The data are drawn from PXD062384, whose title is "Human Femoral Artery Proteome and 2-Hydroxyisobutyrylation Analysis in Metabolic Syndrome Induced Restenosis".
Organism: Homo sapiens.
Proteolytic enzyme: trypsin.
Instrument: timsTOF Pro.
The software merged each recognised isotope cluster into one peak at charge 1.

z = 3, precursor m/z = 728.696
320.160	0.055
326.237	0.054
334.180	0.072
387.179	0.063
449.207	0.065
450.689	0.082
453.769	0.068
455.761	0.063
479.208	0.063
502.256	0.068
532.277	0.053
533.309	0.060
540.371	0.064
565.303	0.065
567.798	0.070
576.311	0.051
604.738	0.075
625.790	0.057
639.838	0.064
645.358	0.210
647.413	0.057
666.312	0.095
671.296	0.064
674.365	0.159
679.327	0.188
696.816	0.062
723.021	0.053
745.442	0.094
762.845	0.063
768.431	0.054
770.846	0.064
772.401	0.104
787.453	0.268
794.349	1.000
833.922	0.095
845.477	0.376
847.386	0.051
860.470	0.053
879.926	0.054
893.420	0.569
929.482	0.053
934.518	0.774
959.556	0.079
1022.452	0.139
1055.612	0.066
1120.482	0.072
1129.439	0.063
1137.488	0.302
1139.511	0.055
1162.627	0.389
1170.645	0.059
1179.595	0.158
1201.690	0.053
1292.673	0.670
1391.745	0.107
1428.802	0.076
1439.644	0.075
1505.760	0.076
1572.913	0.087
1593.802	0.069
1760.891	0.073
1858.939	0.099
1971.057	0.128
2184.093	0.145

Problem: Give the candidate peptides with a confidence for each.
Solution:
1. (pyro)-QHKPSIIFIDEVDSLC(cam)GSR (prob. 0.99)

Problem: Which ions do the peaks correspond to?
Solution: 479.208 y(4), 679.327 y(6), 794.349 y(7), 893.420 y(8), 1022.452 y(9), 1137.488 y(10), 625.790 y(11)^2, 674.365 b(6), 787.453 b(7), 934.518 b(8), 1162.627 b(10), 1505.760 b(13), 723.021 precursor-17^3, 2184.093 precursor

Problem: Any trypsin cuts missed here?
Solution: No.

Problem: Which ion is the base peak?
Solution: The identity of the m/z 794.349 peak is y(7): the last 7 residues (DSLCGSR), charge 1+.

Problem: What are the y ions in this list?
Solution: y4, y6, y7, y8, y9, y10 and y11.

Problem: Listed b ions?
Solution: b6, b7, b8, b10 and b13.